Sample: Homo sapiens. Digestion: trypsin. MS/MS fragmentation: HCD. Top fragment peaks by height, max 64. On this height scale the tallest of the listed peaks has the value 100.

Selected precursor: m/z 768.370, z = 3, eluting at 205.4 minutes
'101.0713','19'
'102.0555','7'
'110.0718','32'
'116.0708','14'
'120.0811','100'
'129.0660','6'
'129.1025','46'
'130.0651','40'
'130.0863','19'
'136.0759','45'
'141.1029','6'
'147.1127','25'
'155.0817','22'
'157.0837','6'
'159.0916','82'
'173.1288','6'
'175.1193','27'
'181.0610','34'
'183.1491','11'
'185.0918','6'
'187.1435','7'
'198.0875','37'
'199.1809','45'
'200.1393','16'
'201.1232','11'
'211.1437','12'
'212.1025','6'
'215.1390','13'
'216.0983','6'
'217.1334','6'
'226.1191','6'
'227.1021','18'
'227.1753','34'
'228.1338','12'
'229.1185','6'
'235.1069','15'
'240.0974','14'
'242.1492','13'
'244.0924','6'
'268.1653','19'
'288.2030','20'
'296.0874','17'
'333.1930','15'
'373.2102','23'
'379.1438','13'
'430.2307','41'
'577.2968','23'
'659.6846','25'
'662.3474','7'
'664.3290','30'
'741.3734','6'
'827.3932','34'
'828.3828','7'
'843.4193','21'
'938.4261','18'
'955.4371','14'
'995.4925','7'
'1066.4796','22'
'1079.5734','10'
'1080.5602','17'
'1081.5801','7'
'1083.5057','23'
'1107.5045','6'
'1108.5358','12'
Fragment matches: 147.1127 y(1) +K, 373.2102 y(3) +PE, 430.2307 y(4) +G, 577.2968 y(5) +F, 664.3290 y(6) +S, 827.3932 y(7) +Y, 1083.5057 y(9) +QQ, 227.1753 b(2) +LL, 129.1025 y(1)-H2O, 130.0863 y(1)-NH3, 938.4261 y(8)-NH3, 1066.4796 y(9)-NH3, 199.1809 a(2), 155.0817 internal GP, 198.0875 internal SQ-H2O, 216.0983 internal SQ, 227.1021 internal PE, 235.1069 internal FS, 242.1492 internal IQ, 101.0713 imm. Q, 102.0555 imm. E, 120.0811 imm. F, 136.0759 imm. Y, 159.0916 imm. W
Candidate: LLFSQGC[Carbamidomethyl]NWIQQYSFGPEK isolated at M+1 [likely]; alternatively LLFSQGC[Carbamidomethyl]N[Deamidated]WIQQYSFGPEK [long shot]
Protein match: Inactive ubiquitin thioesterase OTULINL (OTULINL, Q9NUU6) | Position in protein: 171-189 | Species: Homo sapiens